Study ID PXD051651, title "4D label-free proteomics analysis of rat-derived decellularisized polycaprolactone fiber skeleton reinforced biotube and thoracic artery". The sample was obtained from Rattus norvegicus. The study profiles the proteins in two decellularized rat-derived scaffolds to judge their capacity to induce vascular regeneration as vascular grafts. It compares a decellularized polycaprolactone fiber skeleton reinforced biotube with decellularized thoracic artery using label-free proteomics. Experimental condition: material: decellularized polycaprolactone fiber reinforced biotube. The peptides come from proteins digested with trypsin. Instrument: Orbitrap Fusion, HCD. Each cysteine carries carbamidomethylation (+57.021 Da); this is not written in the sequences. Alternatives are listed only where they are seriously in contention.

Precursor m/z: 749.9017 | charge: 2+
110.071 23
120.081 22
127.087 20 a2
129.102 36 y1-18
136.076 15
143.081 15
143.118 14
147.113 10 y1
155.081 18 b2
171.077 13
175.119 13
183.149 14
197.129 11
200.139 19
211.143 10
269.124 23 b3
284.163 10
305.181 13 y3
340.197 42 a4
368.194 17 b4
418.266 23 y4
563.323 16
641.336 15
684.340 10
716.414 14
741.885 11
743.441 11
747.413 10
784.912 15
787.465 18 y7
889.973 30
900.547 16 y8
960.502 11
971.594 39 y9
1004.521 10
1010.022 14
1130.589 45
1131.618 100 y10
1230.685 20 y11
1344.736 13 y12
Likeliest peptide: GPNVCALQQILGTK
Estimated confidence: secure
Mods: only the fixed ones
Calculated mass: 1497.7973 Da
Matched intensity: 51%
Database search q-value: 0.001
From protein: Periostin (Postn, A0A8I6AHK0)
Residues: 42-55
Specificity: one end was not made by the enzyme
Stretches of unproven order: G1-P2, Q8-I10, G12-T13